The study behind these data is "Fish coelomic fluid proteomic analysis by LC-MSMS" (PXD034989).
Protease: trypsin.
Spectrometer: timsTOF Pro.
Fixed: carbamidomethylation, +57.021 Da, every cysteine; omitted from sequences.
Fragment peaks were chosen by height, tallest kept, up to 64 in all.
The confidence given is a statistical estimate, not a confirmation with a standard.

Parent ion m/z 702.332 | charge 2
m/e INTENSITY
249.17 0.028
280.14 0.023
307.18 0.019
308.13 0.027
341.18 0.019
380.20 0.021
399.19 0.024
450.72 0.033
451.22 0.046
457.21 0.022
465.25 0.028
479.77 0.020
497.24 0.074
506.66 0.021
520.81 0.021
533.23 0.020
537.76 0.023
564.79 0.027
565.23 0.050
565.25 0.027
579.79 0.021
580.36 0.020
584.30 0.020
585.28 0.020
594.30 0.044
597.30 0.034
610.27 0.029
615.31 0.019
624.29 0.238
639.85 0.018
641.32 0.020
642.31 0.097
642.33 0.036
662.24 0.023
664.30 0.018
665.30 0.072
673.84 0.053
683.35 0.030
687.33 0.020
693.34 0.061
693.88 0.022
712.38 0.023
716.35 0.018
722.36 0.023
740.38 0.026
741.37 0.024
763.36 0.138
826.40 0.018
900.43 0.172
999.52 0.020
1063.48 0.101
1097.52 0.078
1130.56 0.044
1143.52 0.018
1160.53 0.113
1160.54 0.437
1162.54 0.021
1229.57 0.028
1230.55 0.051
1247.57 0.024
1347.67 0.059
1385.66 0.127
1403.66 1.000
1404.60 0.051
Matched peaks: 565.23 (y4), 664.30 (y5 +V), 763.36 (y6 +V), 900.43 (y7 +H), 450.72 (y7^2), 1063.48 (y8 +Y), 1160.54 (y9 +P), 1247.57 (y10 +S), 624.29 (y10^2), 341.18 (b4), 740.38 (b7 +YHV), 1097.52 (b10 +VEE), 1143.52 (y9-NH3), 1229.57 (y10-H2O), 1230.55 (y10-NH3), 665.30 (y11-NH3^2), 722.36 (b7-H2O), 693.34 (p-H2O^2), 1403.66 (p), 465.25 (HVVE internal)
Proposed peptide: GVSPYHVVEECK [confident]
Theoretical neutral mass: 1402.6551 Da
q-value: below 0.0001